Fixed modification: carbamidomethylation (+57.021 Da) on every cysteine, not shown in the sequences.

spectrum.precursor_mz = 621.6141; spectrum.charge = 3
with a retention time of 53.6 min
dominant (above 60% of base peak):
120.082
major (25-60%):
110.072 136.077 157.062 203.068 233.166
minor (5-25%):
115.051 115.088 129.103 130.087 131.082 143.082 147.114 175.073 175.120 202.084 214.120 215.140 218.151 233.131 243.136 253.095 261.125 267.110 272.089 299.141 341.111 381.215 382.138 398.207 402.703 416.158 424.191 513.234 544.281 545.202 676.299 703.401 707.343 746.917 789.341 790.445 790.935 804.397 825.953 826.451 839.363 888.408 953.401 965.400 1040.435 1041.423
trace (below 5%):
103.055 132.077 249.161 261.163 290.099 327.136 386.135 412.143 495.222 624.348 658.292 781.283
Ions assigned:
m/z 110.072: H immonium
m/z 120.082: F immonium
m/z 129.103: y1-H2O
m/z 130.087: y1-NH3
m/z 136.077: Y immonium
m/z 147.114: y1
m/z 218.151: y2
m/z 233.131: internal PY-CO
m/z 233.166: a2
m/z 261.125: internal PY
m/z 261.163: b2
m/z 299.141: internal YY-CO
m/z 327.136: internal YY
m/z 381.215: y3
m/z 402.703: y6 2+
m/z 412.143: internal NCH
m/z 424.191: internal PYY
m/z 544.281: y4
m/z 658.292: internal PYYYA
m/z 707.343: y5
m/z 804.397: y6
m/z 1041.423: b9-H2O
What it could be:
* FINCHNDGTPYYYAK (99%)
Formula: C85H115N21O25S; Calculated monoisotopic mass: 1861.8094 Da; Precursor error: +6.0 ppm; Bond coverage: 7 of 14; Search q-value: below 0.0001; From protein: Mitochondrial 37S ribosomal protein RSM26 (CAALFM_C504530WA, Q5AK82); Taxon: Candida albicans; Observed mass: 1861.820 Da; Order not shown by the fragments: F1-I2, N3-T9
Likely also present: SDSNYYDHEI [z=2] - b2 203.068, b3 290.099, y3 398.207, y4 513.234, y5 676.299, y6 839.363, y7 953.401, y8 1040.435

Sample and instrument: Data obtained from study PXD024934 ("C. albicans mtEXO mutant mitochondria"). The specimen is from Candida albicans. Experimental condition: material: isolated mitochondria; extract: FASP trypsin digest. The proteins were cleaved with trypsin. Instrument used: LTQ Orbitrap Elite. Fragmentation used: HCD.